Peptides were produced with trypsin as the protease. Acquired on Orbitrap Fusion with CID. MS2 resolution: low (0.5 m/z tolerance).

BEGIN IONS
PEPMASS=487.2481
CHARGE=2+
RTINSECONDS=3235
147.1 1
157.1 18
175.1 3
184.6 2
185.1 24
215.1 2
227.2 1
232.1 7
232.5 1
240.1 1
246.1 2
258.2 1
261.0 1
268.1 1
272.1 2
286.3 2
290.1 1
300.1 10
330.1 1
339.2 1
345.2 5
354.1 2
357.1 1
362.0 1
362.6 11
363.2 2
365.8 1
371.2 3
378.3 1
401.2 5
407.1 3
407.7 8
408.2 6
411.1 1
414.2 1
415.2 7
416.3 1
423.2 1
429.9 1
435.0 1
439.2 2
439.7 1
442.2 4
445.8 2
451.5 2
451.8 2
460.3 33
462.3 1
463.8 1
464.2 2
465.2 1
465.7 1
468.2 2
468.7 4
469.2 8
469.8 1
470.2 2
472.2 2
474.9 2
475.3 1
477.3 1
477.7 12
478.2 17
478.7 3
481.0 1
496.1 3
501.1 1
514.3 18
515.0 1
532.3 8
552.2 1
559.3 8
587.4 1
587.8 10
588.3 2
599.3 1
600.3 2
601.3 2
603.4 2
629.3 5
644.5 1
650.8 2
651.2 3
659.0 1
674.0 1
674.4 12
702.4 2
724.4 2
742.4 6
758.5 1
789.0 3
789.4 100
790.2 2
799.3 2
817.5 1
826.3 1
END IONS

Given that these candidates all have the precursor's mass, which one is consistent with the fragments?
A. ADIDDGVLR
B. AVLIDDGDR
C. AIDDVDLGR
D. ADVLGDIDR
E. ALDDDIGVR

Choice C, AIDDVDLGR.

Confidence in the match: confident
Annotated peaks:
m/z 789.4: y7
m/z 460.3: y4
m/z 185.1: b2
m/z 157.1: a2 or y1-H2O
m/z 514.3: b5
m/z 478.2: precursor-H2O++
m/z 674.4: y6
m/z 300.1: b3
m/z 559.3: y5
m/z 232.1: y2
m/z 415.2: b4
m/z 742.4: b7
m/z 345.2: y3
m/z 629.3: b6
m/z 175.1: y1
m/z 799.3: b8
m/z 790.2: y7 isotope
m/z 272.1: a3
m/z 416.3: b4 isotope